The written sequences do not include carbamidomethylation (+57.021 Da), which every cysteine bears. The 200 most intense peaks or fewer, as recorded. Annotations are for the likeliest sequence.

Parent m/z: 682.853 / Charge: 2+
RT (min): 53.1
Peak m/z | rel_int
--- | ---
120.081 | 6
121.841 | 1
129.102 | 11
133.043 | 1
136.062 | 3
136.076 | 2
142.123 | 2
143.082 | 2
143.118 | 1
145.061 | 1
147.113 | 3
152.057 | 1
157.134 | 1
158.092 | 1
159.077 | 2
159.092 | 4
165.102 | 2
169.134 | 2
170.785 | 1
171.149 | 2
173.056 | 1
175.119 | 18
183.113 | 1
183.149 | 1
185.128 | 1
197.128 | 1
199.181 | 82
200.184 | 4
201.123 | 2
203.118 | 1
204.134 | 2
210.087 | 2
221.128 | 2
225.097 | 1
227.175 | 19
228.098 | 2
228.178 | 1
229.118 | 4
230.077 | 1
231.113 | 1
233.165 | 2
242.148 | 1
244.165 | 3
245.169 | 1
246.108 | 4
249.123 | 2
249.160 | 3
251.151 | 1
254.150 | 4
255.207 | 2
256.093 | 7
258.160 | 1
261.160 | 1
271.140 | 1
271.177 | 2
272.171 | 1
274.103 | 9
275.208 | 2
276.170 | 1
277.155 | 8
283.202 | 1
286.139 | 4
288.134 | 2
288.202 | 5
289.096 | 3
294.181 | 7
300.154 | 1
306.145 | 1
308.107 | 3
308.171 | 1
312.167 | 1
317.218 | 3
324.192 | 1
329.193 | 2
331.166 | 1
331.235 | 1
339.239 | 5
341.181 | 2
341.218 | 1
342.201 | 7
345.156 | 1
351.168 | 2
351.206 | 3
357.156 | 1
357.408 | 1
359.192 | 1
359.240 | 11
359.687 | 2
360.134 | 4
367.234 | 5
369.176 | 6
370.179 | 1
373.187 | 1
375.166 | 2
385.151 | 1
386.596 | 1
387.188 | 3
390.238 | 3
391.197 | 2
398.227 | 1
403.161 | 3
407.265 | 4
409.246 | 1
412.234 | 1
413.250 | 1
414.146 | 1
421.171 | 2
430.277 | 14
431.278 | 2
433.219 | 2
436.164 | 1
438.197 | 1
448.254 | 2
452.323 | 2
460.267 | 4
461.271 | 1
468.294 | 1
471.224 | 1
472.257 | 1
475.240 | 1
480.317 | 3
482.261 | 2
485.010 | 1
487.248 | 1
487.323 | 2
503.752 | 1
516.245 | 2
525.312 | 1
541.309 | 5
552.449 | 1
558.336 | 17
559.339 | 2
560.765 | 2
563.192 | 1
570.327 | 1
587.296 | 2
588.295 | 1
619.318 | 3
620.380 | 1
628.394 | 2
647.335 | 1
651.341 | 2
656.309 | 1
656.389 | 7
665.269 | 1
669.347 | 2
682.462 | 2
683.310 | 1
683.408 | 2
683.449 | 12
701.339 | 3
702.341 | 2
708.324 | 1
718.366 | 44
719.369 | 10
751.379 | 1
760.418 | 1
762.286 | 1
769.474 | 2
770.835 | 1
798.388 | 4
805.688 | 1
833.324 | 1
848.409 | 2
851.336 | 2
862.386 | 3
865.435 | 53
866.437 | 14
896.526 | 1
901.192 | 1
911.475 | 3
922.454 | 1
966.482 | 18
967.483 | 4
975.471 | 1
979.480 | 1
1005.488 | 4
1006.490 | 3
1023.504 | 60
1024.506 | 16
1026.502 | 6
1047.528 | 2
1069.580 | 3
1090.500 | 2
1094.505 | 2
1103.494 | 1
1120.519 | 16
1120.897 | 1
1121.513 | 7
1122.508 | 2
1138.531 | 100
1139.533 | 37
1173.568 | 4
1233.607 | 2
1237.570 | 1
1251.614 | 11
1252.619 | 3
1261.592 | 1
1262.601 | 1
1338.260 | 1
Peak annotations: 1138.53 y10 | 199.18 a2 | 1023.50 y9 | 865.44 y7 | 718.37 y6 | 1139.53 y10+i | 227.18 b2 | 175.12 y1 | 966.48 y8 | 558.34 y5 | 1024.51 y9+i | 1120.52 y10-18 | 866.44 y7+i | 430.28 y4 | 1251.61 y11 | 359.24 y3 | 719.37 y6+i | 274.10 int DGT | 1121.51 y10-18+i | 342.20 b3 | 256.09 int DGT-18 | 120.08 imm(F) | 541.31 y5-17 | 288.20 y2 | 360.13 int CQA | 1005.49 y9-18 | 286.14 int LDG | 967.48 y8+i | 229.12 int LD | 1173.57 b11-17 | 200.18 a2+i | 387.19 int LDGT | 1006.49 y9-18+i | 701.34 y6-17 | 289.10 int CQ | 1252.62 y11+i | 308.11 int FC | 201.12 int LD-28 | 559.34 y5+i | 560.77 y10-18^2 | 1233.61 y11-18 | 221.13 int TF-28 | 433.22 y7^2 | 848.41 y7-17 | 482.26 b5-18 | 288.13 int GTF-18 | 271.18 y2-17 | 431.28 y4+i | 702.34 y6-17+i | 359.69 y6^2 | 159.08 int GT | 421.17 int DGTF | 249.12 int TF | 1122.51 y10-18+2i | 143.08 int AA | 158.09 y1-17 | 185.13 int AL | 133.04 imm(C(cam)) | 271.14 int QAA | 413.25 y4-17 | 231.11 int TF-18 | 173.06 int DG | 647.34 b6 | 324.19 b3-18 | 436.16 int FCQ | 228.18 b2+i | 157.13 int AL-28 | 145.06 int DG-28 | 306.15 int GTF
Candidates, best first:
* LLDGTFCQAALR [high, 99%]
PTMs: only the fixed ones | Chemical formula: C59H97N17O18S | Theoretical neutral mass: 1363.6918 Da | Intensity explained: 72% | Backbone bonds with an ion: 11 of 11 | Protein match: rRNA-processing protein UTP23 homolog (UTP23, Q9BRU9) | Location: 29-40 | Order not fixed by the main ion series: none

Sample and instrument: Derived from Homo sapiens. Precursor fragmentation: HCD.